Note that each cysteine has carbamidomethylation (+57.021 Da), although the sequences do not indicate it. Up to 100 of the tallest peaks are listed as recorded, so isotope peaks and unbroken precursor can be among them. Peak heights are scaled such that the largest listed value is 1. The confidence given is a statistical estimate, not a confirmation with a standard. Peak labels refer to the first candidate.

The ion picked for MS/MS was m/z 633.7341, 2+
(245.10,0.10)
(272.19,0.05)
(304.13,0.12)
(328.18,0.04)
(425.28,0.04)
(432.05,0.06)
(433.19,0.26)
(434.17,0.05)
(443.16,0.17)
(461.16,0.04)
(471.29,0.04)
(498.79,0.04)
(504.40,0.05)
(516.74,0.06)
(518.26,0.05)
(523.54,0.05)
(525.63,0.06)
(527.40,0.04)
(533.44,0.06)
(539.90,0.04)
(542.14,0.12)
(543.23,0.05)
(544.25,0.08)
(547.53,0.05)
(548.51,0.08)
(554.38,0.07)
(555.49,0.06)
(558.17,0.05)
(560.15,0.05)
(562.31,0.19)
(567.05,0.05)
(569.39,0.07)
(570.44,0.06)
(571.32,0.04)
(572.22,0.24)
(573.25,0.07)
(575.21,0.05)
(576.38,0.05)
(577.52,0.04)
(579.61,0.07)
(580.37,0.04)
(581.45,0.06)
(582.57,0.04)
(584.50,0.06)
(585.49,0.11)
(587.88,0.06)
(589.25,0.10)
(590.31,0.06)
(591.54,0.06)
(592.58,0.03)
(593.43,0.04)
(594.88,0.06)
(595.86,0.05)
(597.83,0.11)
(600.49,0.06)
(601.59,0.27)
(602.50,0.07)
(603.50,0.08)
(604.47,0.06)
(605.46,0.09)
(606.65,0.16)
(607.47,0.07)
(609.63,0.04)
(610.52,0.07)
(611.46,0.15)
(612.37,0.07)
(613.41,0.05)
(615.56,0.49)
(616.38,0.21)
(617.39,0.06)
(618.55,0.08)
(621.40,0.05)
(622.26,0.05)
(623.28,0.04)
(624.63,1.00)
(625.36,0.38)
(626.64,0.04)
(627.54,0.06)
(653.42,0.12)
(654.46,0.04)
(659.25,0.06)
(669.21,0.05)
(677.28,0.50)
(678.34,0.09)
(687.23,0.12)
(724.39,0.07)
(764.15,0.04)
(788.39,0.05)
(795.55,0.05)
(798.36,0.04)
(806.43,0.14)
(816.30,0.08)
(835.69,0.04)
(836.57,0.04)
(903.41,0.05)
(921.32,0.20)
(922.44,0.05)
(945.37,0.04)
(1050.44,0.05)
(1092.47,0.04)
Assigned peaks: 304.13: y2 | 328.18: b3-H2O | 433.19: y3 | 434.17: y3 iso1 | 443.16: b4-H2O | 461.16: b4 | 544.25: y4-H2O | 562.31: y4 | 572.22: b5-H2O | 573.25: b5-H2O iso1 | 624.63: prec-H2O++ | 659.25: y5-H2O | 677.28: y5 | 678.34: y5 iso1 | 687.23: b6-H2O | 788.39: y6-H2O | 806.43: y6 | 816.30: b7-H2O | 903.41: y7-H2O | 921.32: y7 | 922.44: y7 iso1 | 945.37: b8-H2O | 1050.44: y8
Proposed sequence: ESEDEDEEER
Match probability: 99%
Lower-ranked matches: none found
Mods: none
Molecular formula: C47H71N13O28
Theoretical neutral mass: 1265.4531 Da
Precursor mass error: +0.4 ppm
Bond coverage: 7 of 9
Measured neutral mass: 1265.454 Da

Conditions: Recorded for this sample: run type: standard; material: synthetic tryptic peptide pool. Note that the data were acquired on Orbitrap Fusion ETD with CID fragmentation. Fragments were measured at unit resolution, so match them within 0.5 m/z. Source: synthetic peptides.